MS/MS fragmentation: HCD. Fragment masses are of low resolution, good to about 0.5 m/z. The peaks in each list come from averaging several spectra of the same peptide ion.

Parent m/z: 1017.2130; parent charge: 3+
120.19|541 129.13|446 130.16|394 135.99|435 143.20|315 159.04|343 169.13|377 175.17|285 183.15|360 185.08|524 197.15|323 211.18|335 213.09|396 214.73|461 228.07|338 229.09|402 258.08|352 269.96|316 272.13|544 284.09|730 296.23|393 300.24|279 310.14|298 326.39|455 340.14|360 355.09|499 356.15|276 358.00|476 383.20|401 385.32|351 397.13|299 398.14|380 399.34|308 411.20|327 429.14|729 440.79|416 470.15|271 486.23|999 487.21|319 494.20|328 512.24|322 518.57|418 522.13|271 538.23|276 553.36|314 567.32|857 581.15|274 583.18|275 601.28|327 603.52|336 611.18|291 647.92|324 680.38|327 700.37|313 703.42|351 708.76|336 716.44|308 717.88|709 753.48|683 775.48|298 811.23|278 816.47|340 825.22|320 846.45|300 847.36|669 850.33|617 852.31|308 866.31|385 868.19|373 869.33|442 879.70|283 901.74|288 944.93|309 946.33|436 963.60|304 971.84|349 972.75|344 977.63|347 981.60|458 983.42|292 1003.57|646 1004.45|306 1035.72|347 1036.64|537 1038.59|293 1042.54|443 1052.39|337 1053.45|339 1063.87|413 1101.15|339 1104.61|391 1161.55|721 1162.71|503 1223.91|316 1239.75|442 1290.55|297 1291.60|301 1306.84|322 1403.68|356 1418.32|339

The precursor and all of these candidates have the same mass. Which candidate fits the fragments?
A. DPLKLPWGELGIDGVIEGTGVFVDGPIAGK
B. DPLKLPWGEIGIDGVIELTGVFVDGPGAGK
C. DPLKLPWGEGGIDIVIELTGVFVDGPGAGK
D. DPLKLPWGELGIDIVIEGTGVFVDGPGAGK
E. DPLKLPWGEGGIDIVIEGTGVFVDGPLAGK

D, namely DPLKLPWGELGIDIVIEGTGVFVDGPGAGK. Number of matched b and y ions: 14 for A, 22 for B, 19 for C, 26 for D and 11 for E.

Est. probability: 99%
What each peak is: immonium F = 120.19, immonium W = 159.04, a2 = 185.08, b2 = 213.09, y5-H2O = 411.20, y5 = 429.14, y6 = 486.23, y6 iso1 = 487.21, b5 = 567.32, y13^2 = 581.15, y7-H2O = 583.18, y7 = 601.28, y8 = 700.37, b13^2 = 717.88, y9 = 847.36, b7 = 850.33, y18^2 = 866.31, b17^2 = 944.93, y10 = 946.33, y11 = 1003.57, y11 iso1 = 1004.45, b9 = 1036.64, b20^2 = 1052.39, y12 = 1104.61, y13 = 1161.55, y13 iso1 = 1162.71, y14 = 1290.55, y14 iso1 = 1291.60, y15 = 1403.68